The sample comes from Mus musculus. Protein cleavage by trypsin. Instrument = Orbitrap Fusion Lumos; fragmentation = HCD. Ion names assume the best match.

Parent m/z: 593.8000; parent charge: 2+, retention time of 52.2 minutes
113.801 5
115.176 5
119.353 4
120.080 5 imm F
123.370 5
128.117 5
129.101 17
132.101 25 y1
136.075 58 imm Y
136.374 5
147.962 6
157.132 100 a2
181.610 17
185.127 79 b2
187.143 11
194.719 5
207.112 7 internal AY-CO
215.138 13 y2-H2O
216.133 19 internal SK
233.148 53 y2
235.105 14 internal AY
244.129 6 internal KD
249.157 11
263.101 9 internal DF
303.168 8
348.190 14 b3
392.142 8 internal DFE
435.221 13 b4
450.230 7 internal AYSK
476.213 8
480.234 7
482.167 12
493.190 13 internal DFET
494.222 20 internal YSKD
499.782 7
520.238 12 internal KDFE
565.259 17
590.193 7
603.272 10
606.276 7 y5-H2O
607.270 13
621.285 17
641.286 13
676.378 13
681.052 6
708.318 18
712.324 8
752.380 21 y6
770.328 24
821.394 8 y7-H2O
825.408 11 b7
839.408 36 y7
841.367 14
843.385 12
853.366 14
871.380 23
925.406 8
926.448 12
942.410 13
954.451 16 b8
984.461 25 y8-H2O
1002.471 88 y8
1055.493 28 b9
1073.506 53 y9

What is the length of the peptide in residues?
The peptide has 10 residues.

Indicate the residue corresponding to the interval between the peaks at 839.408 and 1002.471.
The spacing of 163.063 matches tyrosine (Y), whose residue mass is 163.063.

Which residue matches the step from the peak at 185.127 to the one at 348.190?
gap=163.063; residue=tyrosine (Y); residue mass=163.063

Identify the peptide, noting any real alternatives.
IAYSKDFETL
Confidence: 99%

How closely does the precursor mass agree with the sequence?
m/z calculated: 593.8032. Resulting error: -5.3 ppm.

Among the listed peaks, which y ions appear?
y1, y2, y6, y7, y8 and y9.